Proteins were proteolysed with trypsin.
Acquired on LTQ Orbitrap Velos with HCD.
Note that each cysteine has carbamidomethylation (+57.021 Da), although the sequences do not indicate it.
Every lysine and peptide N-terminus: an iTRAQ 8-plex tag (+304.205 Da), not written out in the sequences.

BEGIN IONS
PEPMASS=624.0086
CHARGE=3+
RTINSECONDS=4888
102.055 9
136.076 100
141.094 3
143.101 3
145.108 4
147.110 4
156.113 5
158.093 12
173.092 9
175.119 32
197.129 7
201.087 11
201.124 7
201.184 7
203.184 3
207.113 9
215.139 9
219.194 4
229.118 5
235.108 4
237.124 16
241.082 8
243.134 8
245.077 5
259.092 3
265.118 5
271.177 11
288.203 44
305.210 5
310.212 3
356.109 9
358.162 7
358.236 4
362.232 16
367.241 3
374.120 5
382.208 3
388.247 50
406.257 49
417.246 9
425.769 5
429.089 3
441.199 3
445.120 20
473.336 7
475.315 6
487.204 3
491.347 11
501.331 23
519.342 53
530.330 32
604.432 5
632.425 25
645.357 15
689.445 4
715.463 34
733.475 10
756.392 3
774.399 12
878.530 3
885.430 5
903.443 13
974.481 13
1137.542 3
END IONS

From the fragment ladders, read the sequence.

Taking the precursor at m/z 624.0086 with its charge of 3+, we get a neutral mass of 1869.004 Da.

For the y series, read from the C-terminus and start from water plus a proton (19.018):
y1 175.119: +156.101 = R
y2 288.203: +113.084 = L/I
y3 417.246: +129.043 = E
y4 530.330: +113.084 = L/I
y5 645.357: +115.027 = D
y6 774.399: +129.042 = E
y7 903.443: +129.044 = E
y8 974.481: +71.038 = A
y9 1137.542: +163.061 = Y
Subtracting the last y ion from MH+: 732.47 = a gap, not read here

Stepping through the b ions from the N-terminus, beginning from a proton (1.007):
b1 406.257: +405.250 = T with the terminal +304.21
b2 519.342: +113.085 = L/I
b3 632.425: +113.083 = L/I
b4 733.475: +101.050 = T

The peptide in the match is TILTYAEEDLELR, at 1869.004 Da by calculation. The steps do not tell L from I, so the letters chosen there are not shown by the ladders.

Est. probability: 99%
Peak annotations:
136.08 imm(Y)
519.34 b2
406.26 b1
288.20 y2
715.46 b4-H2O
175.12 y1
530.33 y4
632.43 b3
501.33 b2-H2O
237.12 TY-CO internal
645.36 y5
903.44 y7
974.48 y8
774.40 y6
158.09 y1-NH3
491.35 a2
201.09 AE internal
271.18 y2-NH3
733.48 b4
417.25 y3
207.11 YA-CO internal
102.06 imm(E)
356.11 EED-H2O internal
215.14 LT internal
173.09 AE-CO internal
243.13 LE internal
241.08 EE-H2O internal
197.13 LT-H2O internal
201.12 DL-CO internal
358.16 EDL internal
245.08 ED internal
265.12 TY internal
374.12 EED internal
305.21 cleaved tag
885.43 y7-H2O
604.43 a3
229.12 DL internal
235.11 YA internal
259.09 EE internal
756.39 y6-H2O
1137.54 y9
878.53 b5-H2O
487.20 EEDL internal